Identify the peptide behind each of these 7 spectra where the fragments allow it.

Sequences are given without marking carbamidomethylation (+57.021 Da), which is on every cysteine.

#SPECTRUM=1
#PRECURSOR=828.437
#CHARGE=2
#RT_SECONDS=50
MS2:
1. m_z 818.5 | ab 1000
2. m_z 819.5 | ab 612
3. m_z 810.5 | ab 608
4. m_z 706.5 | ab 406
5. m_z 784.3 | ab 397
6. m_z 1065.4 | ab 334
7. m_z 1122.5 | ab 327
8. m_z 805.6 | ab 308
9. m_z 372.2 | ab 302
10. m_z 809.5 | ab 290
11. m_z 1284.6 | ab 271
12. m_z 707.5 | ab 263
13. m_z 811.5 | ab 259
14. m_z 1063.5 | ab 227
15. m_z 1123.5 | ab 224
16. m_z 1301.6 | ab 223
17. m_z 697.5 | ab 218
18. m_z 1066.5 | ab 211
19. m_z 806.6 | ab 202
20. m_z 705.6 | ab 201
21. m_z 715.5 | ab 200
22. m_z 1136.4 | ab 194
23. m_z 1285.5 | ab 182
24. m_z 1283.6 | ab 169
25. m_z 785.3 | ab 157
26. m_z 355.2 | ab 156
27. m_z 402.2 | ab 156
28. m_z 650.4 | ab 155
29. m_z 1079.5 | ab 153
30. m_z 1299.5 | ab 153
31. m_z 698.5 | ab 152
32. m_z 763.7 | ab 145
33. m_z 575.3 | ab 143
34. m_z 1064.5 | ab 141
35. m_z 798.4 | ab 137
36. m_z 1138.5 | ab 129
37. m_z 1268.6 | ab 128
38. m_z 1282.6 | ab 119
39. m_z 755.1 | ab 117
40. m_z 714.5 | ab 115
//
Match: LLQYGP[Oxidation]ALSSHTPAGK [0.65]; else something unlisted [0.35]
Peak labels:
  355.2 b3
  372.2 y4
  575.3 b5
  706.5 y14-H2O++
  715.5 y14++
  784.3 y8
  785.3 y8 isotope
  1063.5 y11-H2O
  1138.5 y12
  1283.6 y13-H2O
  1284.6 b12
  1285.5 b12 isotope
  1301.6 y13

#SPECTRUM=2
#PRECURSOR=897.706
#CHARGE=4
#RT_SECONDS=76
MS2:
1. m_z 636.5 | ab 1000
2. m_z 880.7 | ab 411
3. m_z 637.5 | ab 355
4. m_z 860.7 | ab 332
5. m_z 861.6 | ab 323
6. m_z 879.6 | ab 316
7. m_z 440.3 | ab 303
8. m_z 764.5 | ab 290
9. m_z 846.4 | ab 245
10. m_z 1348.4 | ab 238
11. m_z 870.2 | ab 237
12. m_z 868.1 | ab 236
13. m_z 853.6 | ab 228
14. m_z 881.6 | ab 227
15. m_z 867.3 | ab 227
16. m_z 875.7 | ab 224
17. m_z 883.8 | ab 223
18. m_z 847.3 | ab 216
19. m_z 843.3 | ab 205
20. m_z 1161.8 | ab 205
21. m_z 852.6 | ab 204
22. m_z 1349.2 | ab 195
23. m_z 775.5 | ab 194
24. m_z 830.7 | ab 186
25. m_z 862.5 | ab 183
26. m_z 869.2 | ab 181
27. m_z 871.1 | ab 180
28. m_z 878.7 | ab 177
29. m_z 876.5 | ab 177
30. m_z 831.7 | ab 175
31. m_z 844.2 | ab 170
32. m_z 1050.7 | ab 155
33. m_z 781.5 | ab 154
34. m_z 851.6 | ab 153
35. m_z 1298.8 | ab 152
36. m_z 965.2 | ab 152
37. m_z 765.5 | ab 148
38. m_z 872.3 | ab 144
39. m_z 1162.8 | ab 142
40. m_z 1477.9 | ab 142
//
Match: FTNSAVVETVDTPVVVDEPRPVEN[Deamidated]VEQPVPAPR [0.30]; else FTN[Deamidated]SAVVETVDTPVVVDEPRPVENVEQPVPAPR [0.20]; else FTNSAVVETVDTPVVVDEPR[Deamidated]PVENVEQPVPAPR [0.15]; else FTNSAVVETVDTPVVVDEPRPVENVEQ[Deamidated]PVPAPR [0.10]; else something unlisted [0.25]
The fragments leave the site open.
Peak labels (best match):
  440.3 y4
  636.5 y6
  637.5 y6 isotope
  764.5 y7
  765.5 y7 isotope
  775.5 y21+++
  878.7 b17-H2O++
  880.7 y24+++
  1298.8 b24++
  1348.4 b25++

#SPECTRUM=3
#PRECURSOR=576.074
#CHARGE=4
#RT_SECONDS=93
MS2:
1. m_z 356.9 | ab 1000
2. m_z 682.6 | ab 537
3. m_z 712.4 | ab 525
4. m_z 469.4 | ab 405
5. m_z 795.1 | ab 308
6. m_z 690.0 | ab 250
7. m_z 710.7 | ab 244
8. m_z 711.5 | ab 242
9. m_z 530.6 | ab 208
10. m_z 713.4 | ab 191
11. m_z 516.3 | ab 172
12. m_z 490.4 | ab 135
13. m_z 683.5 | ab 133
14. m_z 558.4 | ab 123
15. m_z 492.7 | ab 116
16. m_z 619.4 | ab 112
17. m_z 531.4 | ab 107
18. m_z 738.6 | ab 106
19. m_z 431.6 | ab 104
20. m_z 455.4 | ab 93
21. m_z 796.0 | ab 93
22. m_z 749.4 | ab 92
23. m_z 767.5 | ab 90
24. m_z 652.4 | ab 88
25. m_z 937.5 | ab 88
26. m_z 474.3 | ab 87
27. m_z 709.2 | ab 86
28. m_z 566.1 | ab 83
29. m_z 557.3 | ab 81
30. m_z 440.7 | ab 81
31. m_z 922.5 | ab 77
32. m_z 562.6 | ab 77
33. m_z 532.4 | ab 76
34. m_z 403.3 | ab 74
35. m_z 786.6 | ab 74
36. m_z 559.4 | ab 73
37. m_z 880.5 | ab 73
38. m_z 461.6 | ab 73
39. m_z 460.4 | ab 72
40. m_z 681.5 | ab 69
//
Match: AVINAGPGSLGPVNMPIPVIIDR picked at isotope +1 [0.90]
Molecular formula: C103H174N28O29S
Peak labels:
  356.9 y6++
  403.3 y3
  460.4 b11-H2O++
  469.4 b11++
  516.3 y4
  558.4 b13-H2O++
  652.4 a8
  682.6 y12++
  690.0 b15++
  712.4 y6
  713.4 y6 isotope
  738.6 b16++
  749.4 b9-H2O
  767.5 b9 or y14++
  795.1 b17++
  880.5 b10
  922.5 y8
  937.5 b11

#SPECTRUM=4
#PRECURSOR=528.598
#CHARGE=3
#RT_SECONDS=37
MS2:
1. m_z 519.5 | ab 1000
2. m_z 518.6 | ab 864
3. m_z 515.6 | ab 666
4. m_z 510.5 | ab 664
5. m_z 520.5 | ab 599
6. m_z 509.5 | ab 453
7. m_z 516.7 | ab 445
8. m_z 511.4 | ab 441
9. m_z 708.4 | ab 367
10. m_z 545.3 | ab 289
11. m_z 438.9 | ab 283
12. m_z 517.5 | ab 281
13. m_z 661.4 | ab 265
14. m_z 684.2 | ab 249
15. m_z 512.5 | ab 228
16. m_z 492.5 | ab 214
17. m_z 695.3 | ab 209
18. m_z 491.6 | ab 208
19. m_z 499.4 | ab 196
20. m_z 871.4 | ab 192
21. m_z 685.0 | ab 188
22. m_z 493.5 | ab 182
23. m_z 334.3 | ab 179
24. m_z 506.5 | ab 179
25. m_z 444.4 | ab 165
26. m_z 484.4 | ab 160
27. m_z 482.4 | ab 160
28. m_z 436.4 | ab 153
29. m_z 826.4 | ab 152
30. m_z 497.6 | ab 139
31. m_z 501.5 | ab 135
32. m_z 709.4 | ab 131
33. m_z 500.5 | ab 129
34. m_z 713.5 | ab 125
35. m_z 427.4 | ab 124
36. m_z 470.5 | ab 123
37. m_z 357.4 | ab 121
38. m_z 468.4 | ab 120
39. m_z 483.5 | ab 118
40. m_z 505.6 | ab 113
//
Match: EHHIPVYYTAQ[Deamidated]PK [0.60]; else something unlisted [0.40]
Peak labels:
  357.4 b6++
  436.4 y7++
  438.9 b7++
  444.4 y4
  545.3 y5
  708.4 y6
  709.4 y6 isotope
  713.5 b6
  871.4 y7

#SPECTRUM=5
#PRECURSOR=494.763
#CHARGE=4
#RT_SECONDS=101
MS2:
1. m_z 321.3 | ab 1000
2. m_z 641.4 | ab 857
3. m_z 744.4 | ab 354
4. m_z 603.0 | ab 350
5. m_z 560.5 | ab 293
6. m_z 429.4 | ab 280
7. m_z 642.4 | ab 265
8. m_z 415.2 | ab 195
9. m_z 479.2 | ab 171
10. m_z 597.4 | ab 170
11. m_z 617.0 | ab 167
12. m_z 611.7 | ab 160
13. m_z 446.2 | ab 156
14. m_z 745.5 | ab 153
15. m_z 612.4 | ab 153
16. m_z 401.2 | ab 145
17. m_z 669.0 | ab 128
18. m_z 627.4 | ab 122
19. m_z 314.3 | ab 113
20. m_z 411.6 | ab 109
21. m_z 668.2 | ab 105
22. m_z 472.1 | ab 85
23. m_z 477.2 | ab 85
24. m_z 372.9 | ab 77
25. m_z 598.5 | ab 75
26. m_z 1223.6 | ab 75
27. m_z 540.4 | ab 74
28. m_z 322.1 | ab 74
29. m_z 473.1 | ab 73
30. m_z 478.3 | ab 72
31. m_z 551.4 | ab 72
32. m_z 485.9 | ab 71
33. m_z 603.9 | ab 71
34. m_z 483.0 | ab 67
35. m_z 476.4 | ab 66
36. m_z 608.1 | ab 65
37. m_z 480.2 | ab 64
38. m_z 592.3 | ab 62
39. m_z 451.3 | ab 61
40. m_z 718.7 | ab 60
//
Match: ILELAGFLDSYIPEPE[Methyl]R [0.15]; else IIELAGFLDSYIPEPE[Methyl]R [0.15]; else ILELAGFLDSYIPE[Methyl]PER [0.15]; else something unlisted [0.55]
Peak labels (best match):
  321.3 y5++
  372.9 b7++
  415.2 y3
  429.4 b8++
  451.3 b4-H2O
  540.4 b5
  551.4 y9-H2O++
  560.5 y9++
  597.4 b6
  598.5 b6 isotope
  603.0 b11-H2O++
  611.7 b11++
  617.0 y10++
  641.4 y5
  642.4 y5 isotope
  668.2 b12++
  718.7 y12++
  744.4 b7
  745.5 b7 isotope

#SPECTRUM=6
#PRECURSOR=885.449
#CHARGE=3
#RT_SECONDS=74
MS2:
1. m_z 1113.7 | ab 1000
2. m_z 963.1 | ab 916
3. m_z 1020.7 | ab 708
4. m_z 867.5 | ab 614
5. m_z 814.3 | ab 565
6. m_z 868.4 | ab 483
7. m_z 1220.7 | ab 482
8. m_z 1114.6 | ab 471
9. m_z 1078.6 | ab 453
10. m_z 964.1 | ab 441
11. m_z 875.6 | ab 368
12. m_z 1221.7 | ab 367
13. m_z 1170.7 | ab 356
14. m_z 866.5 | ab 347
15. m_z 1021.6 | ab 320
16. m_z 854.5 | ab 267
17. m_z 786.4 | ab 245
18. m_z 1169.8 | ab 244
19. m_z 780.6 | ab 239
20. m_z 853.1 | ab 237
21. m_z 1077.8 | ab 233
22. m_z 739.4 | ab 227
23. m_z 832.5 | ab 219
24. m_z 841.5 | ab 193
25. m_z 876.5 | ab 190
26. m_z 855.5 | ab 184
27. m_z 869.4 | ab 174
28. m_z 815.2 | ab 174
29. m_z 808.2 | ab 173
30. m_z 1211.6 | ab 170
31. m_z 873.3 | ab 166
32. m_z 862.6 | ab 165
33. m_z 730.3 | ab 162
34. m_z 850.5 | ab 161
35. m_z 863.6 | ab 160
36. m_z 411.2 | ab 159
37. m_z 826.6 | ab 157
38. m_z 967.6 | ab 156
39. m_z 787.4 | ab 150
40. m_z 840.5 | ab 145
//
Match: TLTIADN[Deamidated]GVGMNRDEVIDHLGTIAK [0.80]; else something unlisted [0.20]
Peak labels:
  411.2 b4-H2O
  730.3 b7 or b14++
  739.4 y7
  780.6 y22+++
  814.3 y23+++
  854.5 y8
  855.5 y8 isotope
  963.1 y18++
  967.6 y9
  1020.7 y19++
  1113.7 y21++
  1211.6 y23-H2O++
  1220.7 y23++

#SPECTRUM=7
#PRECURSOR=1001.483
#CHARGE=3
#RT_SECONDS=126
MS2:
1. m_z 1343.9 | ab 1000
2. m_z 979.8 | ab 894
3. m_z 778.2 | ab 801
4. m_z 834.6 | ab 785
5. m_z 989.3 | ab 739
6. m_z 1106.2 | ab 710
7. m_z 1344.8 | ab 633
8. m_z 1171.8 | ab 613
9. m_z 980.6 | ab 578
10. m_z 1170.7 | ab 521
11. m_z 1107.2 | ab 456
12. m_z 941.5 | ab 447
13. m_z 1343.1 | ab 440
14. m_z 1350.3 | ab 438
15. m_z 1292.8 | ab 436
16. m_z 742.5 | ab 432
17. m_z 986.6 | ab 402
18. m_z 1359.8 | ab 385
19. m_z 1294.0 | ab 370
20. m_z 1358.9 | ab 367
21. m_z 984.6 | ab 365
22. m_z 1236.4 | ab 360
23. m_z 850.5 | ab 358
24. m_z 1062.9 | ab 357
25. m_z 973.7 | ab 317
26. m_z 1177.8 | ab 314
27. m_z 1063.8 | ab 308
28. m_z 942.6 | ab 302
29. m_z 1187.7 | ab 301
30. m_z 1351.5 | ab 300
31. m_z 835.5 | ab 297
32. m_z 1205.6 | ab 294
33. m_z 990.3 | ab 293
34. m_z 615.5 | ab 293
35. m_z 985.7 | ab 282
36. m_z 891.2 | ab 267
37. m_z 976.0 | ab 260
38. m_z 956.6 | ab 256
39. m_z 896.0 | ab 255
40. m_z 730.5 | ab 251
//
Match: VW[Dioxidation]TDEESNQTIIAGM[Oxidation]GELHLDIIVDR [0.85]; else something unlisted [0.15]
Molecular formula: C128H204N34O47S
Peak labels:
  615.5 y5
  730.5 y6
  742.5 y13++
  778.2 y14++
  834.6 y15++
  891.2 y16++ or b16++
  896.0 y24+++
  941.5 y17++
  1062.9 y19++
  1106.2 y20++
  1170.7 y21++
  1205.6 y10-NH3 or b10-NH3
  1292.8 y23++
  1343.1 y24++

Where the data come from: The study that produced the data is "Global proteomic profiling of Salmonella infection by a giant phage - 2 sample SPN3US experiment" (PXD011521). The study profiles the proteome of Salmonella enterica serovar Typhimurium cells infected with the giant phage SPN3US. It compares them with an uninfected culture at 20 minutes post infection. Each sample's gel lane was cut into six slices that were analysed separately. Peptides were produced with trypsin as the protease. Spectra were acquired on LTQ Orbitrap Velos. The fragment scans are low resolution (about ±0.5 m/z).